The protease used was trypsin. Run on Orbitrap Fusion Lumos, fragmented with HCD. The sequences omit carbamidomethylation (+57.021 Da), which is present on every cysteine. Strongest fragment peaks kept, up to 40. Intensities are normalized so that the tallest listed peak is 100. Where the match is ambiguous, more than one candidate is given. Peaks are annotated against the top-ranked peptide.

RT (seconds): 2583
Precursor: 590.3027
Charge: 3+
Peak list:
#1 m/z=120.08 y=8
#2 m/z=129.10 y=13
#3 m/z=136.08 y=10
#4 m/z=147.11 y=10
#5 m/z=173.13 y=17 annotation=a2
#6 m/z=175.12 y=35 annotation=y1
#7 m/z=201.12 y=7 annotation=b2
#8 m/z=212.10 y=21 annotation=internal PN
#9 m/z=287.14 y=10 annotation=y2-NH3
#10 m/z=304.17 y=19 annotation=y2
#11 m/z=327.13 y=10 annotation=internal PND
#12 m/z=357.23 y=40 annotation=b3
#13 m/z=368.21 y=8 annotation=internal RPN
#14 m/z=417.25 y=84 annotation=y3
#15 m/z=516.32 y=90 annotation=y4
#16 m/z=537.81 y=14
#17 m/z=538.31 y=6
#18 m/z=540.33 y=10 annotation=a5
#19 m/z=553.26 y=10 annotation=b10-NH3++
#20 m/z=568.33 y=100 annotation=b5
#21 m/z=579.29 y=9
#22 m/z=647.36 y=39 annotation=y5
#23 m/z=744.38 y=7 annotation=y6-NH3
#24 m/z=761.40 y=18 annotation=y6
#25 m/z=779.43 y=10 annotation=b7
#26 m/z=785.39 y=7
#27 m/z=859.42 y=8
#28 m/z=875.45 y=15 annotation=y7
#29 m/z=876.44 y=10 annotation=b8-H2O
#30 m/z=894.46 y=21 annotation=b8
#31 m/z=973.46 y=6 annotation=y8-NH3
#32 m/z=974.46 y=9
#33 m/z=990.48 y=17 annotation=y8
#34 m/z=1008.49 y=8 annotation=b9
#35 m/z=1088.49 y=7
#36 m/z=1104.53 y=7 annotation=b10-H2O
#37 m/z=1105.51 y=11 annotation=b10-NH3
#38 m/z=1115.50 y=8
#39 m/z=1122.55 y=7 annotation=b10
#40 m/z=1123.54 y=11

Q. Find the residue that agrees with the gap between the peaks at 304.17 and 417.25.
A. The separation is 113.08, consistent with leucine or isoleucine (L/I) at residue mass 113.08.

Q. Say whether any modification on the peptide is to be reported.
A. No, none.

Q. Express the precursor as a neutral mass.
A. Evaluating 3 × (m/z − 1.00728) gives 1767.886 Da.

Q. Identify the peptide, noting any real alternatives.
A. SLRPNPNDNNMVIER (0.99)

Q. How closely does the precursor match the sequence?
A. With a calculated m/z of 590.2968, the error comes to +10.0 ppm.

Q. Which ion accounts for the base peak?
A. The ion at m/z 568.33 is b5, corresponding to the first 5 residues (SLRPN), charge 1+.

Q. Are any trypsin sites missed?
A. No, none.